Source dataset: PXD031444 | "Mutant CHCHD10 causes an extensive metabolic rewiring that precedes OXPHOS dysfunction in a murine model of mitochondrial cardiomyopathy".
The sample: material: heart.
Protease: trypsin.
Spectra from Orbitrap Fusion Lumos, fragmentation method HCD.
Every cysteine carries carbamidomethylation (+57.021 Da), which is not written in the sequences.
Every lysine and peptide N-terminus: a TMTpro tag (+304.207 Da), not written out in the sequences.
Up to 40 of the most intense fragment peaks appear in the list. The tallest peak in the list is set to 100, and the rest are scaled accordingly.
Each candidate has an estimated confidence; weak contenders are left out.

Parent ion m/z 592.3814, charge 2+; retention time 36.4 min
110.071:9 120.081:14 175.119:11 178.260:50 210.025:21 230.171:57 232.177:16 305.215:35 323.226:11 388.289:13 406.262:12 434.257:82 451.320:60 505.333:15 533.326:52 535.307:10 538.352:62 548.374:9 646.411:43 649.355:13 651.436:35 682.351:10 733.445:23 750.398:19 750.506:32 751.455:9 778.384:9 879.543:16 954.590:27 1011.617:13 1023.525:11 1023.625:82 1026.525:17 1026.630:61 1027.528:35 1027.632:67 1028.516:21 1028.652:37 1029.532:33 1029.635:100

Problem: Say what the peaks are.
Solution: 175.12: y1 +R, 538.35: y4 +HLL, 651.44: y5 +L, 750.51: y6 +V, 434.26: b1 +E, 533.33: b2 +V, 646.41: b3 +L, 406.26: a1, 505.33: a2, 110.07: imm. H, 305.22: whole tag

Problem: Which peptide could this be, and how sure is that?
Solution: EVLHLLR
Probability: 90%

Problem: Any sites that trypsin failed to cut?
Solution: No.